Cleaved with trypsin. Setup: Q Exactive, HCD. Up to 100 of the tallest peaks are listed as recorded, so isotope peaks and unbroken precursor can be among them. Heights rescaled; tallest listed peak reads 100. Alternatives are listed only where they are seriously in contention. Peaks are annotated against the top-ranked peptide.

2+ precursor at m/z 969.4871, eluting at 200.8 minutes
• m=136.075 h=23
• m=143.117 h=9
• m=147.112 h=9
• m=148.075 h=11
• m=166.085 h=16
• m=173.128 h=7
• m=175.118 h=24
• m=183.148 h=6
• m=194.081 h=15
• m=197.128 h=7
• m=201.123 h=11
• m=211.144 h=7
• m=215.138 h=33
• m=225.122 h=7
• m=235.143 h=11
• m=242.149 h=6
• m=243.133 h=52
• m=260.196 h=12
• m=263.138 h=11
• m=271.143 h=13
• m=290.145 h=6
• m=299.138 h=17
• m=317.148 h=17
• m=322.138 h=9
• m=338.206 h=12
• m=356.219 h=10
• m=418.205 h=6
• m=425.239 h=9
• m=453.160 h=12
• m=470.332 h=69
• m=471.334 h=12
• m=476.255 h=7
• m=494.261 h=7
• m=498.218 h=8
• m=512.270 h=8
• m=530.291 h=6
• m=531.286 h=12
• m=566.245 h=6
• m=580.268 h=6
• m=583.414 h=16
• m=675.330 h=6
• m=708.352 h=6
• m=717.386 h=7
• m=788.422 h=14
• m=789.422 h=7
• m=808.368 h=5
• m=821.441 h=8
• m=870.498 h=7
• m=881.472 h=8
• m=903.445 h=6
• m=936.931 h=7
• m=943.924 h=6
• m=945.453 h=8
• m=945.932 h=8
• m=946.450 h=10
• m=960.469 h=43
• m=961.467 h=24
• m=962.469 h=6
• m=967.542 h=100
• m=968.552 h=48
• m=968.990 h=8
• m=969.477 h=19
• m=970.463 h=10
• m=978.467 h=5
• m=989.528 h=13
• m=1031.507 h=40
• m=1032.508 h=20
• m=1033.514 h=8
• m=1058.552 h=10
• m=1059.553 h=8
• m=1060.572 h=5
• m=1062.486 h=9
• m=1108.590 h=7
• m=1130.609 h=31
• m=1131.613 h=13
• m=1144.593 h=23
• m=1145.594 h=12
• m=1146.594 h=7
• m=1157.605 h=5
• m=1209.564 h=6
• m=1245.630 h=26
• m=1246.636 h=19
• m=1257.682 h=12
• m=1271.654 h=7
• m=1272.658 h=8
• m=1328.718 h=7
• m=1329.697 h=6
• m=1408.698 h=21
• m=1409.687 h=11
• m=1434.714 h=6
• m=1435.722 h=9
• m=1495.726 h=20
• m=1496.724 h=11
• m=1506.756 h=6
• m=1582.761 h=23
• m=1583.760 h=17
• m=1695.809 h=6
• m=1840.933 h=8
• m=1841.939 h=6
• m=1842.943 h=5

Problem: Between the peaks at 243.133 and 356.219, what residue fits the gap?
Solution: The difference is 113.086, which corresponds to leucine or isoleucine (L/I), residue mass 113.084.

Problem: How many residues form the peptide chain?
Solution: A total of 17 residues.

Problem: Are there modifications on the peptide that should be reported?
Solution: None to report.

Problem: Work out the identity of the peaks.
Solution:
  147.112 y1+ +K
  260.196 y2+ +I
  470.332 y4+ +PI
  583.414 y5+ +I
  870.498 y8+ +GDD
  967.542 y9+ +P
  1130.609 y10+ +Y
  1245.630 y11+ +D
  1408.698 y12+ +Y
  1495.726 y13+ +S
  1582.761 y14+ +S
  243.133 b2+ +EL
  356.219 b3+ +L
  808.368 b7+
  225.122 b2-H2O+
  338.206 b3-H2O+
  425.239 b4-H2O+
  512.270 b5-H2O+
  675.330 b6-H2O+
  215.138 a2+
  173.128 internal-LS-CO
  183.148 internal-IP-CO
  201.123 internal-LS
  211.144 internal-IP
  453.160 internal-SSYD
  498.218 internal-PGDDI
  136.075 Imm-Y
  471.334 y4+ isotope
  968.552 y9+ isotope
  1131.613 y10+ isotope
  1246.636 y11+ isotope
  1496.724 y13+ isotope
  1583.760 y14+ isotope

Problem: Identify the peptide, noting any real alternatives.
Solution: ELLSSYDYPGDDIPIIK, 0.99

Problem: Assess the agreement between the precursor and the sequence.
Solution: We calculate m/z 969.4908, so the error is -3.8 ppm.

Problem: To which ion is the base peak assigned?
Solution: Assignment for m/z 967.542: y9+, i.e. the last 9 residues (PGDDIPIIK), charge 1+.

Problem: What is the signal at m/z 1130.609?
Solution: The peak at m/z 1130.609 is assigned to y10+, which represents the last 10 residues (YPGDDIPIIK), charge 1+.

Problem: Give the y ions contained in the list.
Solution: y1, y2, y4, y5, y8, y9, y10, y11, y12, y13 and y14.